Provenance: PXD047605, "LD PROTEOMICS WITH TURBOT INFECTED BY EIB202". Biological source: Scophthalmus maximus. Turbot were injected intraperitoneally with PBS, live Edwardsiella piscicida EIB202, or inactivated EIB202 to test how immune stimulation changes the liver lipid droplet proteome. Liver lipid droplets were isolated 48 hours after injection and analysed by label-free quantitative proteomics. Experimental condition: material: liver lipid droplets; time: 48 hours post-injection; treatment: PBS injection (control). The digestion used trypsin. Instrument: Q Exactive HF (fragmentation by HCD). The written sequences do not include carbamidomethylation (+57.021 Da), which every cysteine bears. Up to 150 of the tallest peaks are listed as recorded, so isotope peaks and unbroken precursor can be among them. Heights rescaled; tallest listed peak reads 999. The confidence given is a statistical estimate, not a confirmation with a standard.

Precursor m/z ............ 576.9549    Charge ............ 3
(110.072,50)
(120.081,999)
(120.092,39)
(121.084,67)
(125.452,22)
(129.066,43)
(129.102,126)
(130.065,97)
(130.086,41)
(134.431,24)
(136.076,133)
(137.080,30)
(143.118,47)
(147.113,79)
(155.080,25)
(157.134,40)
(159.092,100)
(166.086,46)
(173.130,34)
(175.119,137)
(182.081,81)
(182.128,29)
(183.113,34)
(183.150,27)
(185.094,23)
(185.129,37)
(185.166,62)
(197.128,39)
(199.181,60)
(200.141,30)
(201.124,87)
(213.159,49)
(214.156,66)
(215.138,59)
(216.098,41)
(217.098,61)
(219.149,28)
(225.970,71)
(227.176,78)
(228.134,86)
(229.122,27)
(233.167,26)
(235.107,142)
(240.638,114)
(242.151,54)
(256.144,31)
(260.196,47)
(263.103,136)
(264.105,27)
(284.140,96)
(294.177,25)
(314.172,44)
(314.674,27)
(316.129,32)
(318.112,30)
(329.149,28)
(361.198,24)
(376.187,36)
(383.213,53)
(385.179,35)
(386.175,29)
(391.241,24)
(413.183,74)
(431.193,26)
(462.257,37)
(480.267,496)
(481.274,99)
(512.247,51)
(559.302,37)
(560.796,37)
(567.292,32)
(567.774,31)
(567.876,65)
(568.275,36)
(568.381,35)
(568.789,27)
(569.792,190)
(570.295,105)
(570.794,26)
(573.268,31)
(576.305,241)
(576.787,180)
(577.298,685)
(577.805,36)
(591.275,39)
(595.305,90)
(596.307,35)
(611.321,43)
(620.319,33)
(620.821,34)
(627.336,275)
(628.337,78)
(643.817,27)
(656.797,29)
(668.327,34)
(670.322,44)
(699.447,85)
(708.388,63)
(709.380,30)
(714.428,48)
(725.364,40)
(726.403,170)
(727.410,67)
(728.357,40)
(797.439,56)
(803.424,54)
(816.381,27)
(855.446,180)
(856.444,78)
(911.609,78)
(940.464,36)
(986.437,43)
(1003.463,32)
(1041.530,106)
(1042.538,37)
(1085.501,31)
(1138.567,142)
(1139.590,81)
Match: FDLNTPWEVFPAHR [0.99]
Modifications: none; Chemical formula: C82H113N21O21; Calculated monoisotopic mass: 1727.8420 Da; Mass error: +0.5 ppm; Matched intensity: 50%; Precursor neutral mass: 1727.843 Da
Ion assignments:
ion	m/z
Imm-F	120.081
y4	480.267
y5	627.336
y9^2	569.792
y7	855.446
y6	726.403
a2	235.107
y1	175.119
b2	263.103
y4^2	240.638
y8	1041.530
y9^2 isotope	570.295
Imm-W	159.092
y4 isotope	481.274
internal PW	284.140
internal LN	228.134
y5 isotope	628.337
y7 isotope	856.444
internal PWE	413.183
y6 isotope	727.410
Imm-F isotope	121.084
y3	383.213
internal PWEV	512.247
Imm-H	110.072
y5^2	314.172
b6-H2O	670.322
internal NT	216.098
y12-NH3^2	725.364
b5	591.275
y8 isotope	1042.538
y4-H2O	462.257
b3	376.187
y10^2 isotope	620.821
y11-H2O^2	668.327
y10^2	620.319
internal WE	316.129
internal PW-CO	256.144
b5-H2O	573.268
b9-NH3	1085.501
internal LN-CO	200.141
y6-NH3	709.380
y5^2 isotope	314.674
b2 isotope	264.105
y9^2 2nd isotope	570.794